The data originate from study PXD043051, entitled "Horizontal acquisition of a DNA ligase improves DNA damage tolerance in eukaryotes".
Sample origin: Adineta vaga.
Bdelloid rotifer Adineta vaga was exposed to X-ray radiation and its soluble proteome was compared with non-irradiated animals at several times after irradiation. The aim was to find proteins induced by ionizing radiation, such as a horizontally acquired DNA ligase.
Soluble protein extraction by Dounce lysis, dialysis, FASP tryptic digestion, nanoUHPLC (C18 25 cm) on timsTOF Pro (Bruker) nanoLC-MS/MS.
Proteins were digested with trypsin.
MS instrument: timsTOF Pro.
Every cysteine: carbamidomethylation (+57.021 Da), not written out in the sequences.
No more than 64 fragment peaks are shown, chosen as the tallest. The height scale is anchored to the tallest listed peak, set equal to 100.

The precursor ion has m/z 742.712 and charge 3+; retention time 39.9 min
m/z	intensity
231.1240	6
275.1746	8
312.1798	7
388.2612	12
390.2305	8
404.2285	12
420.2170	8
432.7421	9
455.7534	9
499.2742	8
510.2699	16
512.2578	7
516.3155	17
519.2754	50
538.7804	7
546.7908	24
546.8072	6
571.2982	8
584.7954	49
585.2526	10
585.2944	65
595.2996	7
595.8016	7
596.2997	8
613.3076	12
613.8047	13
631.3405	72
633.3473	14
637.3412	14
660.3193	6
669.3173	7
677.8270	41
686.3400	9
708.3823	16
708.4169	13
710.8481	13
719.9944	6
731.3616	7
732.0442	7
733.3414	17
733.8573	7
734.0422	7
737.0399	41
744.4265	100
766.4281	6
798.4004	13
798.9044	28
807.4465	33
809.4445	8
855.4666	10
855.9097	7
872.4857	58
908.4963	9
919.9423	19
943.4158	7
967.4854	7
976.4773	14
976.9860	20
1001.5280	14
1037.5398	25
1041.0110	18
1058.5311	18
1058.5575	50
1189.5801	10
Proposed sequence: KKHQDAVTEMGEQIDQLQK
How sure: secure
Molecular formula: C93H156N28O33S
Theoretical neutral mass: 2225.1110 Da
Precursor neutral mass: 2225.114 Da
Order not shown by the fragments: K1-D5, Q18-K19
Fragment ions: {"y2": 275.1746, "y3": 388.2612, "b7(2+)": 404.2285, "b9-H2O(2+)": 510.2699, "y4": 516.3155, "b9(2+)": 519.2754, "b10(2+)": 584.7954, "b10(2+) iso1": 585.2944, "y10(2+)": 595.2996, "y10(2+) iso1": 595.8016, "y10(2+) iso2": 596.2997, "b11(2+)": 613.3076, "b11(2+) iso1": 613.8047, "y5": 631.3405, "b5": 637.3412, "b12-NH3(2+)": 669.3173, "b12(2+)": 677.8270, "b6": 708.3823, "b13-NH3(2+)": 733.3414, "parent-NH3(3+)": 737.0399, "y6": 744.4265, "b14(2+)": 798.4004, "b7": 807.4465, "y7-NH3": 855.4666, "b15(2+)": 855.9097, "y7": 872.4857, "b8": 908.4963, "b16(2+)": 919.9423, "b17-H2O(2+)": 967.4854, "b17(2+)": 976.4773, "b17(2+) iso1": 976.9860, "y8": 1001.5280, "b9": 1037.5398, "y18-NH3(2+)": 1041.0110, "y9": 1058.5575, "y10": 1189.5801}